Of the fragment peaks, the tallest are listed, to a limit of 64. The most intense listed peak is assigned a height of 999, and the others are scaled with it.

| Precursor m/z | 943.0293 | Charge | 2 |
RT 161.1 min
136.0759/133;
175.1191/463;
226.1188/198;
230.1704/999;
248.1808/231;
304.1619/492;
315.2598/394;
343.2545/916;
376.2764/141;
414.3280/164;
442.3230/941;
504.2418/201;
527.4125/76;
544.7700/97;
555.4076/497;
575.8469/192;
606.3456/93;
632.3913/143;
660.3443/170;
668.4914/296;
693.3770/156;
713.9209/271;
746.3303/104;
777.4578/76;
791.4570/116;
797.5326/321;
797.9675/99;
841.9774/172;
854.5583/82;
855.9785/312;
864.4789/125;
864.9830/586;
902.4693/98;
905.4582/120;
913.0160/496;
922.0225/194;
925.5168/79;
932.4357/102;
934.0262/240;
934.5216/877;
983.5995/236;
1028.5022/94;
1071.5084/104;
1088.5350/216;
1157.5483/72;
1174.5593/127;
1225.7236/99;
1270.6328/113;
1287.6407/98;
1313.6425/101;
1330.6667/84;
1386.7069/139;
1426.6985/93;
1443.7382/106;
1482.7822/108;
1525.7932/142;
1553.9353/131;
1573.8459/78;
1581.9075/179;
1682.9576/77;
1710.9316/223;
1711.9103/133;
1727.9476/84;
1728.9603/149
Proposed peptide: (+229.16)-LVILEGELERAEER, 99%
Modifications: a TMT 6/10/11-plex tag on the N-terminus; Monoisotopic mass: 1884.0519 Da; Precursor mass error: -4.2 ppm; Intensity explained: 62%; Cleavages seen: 11 of 13; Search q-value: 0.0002; Source protein: Tropomyosin alpha-4 chain (TPM4, P67936); Residues: 133-146; Precursor neutral mass: 1884.044 Da; Residues whose order the peaks leave open: L8-E9, A11-E12
Fragment matches:
230.17  intact tag
442.32  b2
343.25  b1
934.52  precursor-NH3²⁺
555.41  b3
304.16  y2
175.12  y1
315.26  a1
797.53  b5
855.98  b13²⁺
668.49  b4
934.03  precursor-H2O²⁺
983.60  b7
1088.54  y9
504.24  y4
1581.91  b12
660.34  y5
414.33  a2
1525.79  y13-NH3
791.46  b12²⁺
1443.74  y12
1071.51  y9-NH3
1313.64  y11-NH3
1225.72  b9
902.47  y7
544.77  y9²⁺
1330.67  y11
854.56  b6
527.41  a3

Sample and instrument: Origin (species): Homo sapiens. Sample details: material: lung tissue; clinical group: never-smoker lung adenocarcinoma without EGFR or ALK alteration; extract: tryptic peptides, high-pH reversed-phase fraction, global proteome; fraction: 13. The digesting enzyme was trypsin. Instrument = Q Exactive; fragmentation = HCD.